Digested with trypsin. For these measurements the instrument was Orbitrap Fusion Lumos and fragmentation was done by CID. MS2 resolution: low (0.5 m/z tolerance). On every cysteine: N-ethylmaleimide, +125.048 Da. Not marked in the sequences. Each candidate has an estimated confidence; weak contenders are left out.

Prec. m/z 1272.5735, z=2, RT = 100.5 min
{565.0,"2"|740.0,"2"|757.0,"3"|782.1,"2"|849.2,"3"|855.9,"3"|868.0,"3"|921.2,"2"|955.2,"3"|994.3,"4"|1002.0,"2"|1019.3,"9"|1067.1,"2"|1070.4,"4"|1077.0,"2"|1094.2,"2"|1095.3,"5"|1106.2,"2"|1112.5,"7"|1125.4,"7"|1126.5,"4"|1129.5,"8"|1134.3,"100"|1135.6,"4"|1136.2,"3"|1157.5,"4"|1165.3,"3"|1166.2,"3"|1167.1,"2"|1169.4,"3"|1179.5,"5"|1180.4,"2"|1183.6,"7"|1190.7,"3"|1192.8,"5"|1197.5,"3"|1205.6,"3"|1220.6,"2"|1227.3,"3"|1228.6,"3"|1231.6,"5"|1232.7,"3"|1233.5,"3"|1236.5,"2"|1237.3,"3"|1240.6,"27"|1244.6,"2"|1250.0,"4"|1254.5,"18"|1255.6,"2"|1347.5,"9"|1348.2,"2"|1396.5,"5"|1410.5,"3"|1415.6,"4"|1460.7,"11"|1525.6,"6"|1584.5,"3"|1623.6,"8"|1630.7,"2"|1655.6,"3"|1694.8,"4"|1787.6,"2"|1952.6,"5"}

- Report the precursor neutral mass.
  M = (m/z − 1.00728) × 2 = 2543.132 Da.

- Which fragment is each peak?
  757.0 [y5], 1019.3 [y7 +YV], 1134.3 [y8 +D], 1233.5 [y9 +V], 1347.5 [y10 +N], 1460.7 [y11 +L], 1623.6 [y12 +Y], 1694.8 [y13 +A], 1952.6 [y16 +GSN], 921.2 [b9], 1197.5 [b11 +YL], 1410.5 [b13 +NV], 1525.6 [b14 +D], 1787.6 [b16 +YV], 1179.5 [b11-H2O], 1169.4 [a11]

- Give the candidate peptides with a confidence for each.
  YPTETGSNAYLNVDYVM[+15.9949]NYWK, probability 98%

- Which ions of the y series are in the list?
  y5, y7, y8, y9, y10, y11, y12, y13 and y16.

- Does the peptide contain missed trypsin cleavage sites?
  Missed cleavages: none.

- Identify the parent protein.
  Acidic mammalian chitinase (Chia, Q91XA9), residues 231 to 251; it is shared, with other genes numbering 1.